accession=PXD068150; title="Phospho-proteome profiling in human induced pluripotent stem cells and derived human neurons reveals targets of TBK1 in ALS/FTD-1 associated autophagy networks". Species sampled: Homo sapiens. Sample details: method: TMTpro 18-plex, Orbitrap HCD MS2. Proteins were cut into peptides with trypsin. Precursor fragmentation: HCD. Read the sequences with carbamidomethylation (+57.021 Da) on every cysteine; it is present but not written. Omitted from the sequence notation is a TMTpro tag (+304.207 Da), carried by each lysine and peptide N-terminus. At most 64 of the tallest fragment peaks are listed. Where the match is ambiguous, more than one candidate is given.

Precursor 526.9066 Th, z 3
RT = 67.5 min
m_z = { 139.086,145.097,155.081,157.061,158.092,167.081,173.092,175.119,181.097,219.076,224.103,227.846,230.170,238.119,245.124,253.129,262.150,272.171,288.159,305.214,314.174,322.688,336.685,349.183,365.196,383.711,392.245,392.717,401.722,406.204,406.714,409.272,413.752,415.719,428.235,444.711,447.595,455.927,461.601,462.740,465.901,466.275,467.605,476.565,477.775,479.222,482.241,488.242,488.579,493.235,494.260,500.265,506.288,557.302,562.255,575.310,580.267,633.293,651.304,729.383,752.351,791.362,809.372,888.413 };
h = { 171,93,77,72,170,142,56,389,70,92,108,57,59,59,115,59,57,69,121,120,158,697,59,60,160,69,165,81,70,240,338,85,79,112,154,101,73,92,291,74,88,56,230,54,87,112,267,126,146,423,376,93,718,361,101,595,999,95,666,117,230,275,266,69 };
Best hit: SNS[Phospho]PGTASSGSSR
Match confidence: confident
Other contenders: nothing close
Elemental formula: C52[13C]7H101N18[15N]2O28P; Calculated mass: 1577.7007 Da; Backbone bonds with an ion: 11 of 12; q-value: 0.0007; Protein: Zinc finger C2HC domain-containing protein 1A (ZC2HC1A, Q96GY0); Protein positions: 177-189; Measured neutral mass: 1577.698 Da
Peak annotations: 175.12: y1 | 262.15: y2 | 349.18: y3 | 406.20: y4 | 493.24: y5 | 580.27: y6 | 651.30: y7 | 752.35: y8 | 809.37: y9 | 392.25: b1 | 506.29: b2 | 158.09: y1-NH3 | 245.12: y2-NH3 | 238.12: y5-H2O^2 | 562.26: y6-H2O | 633.29: y7-H2O | 791.36: y9-H2O | 888.41: y10-H2O | 444.71: y10-H2O^2 | 575.31: b3-H3PO4 | 729.38: b5-H3PO4 | 145.10: int TA-CO | 155.08: int PG | 173.09: int TA | 305.21: tag ion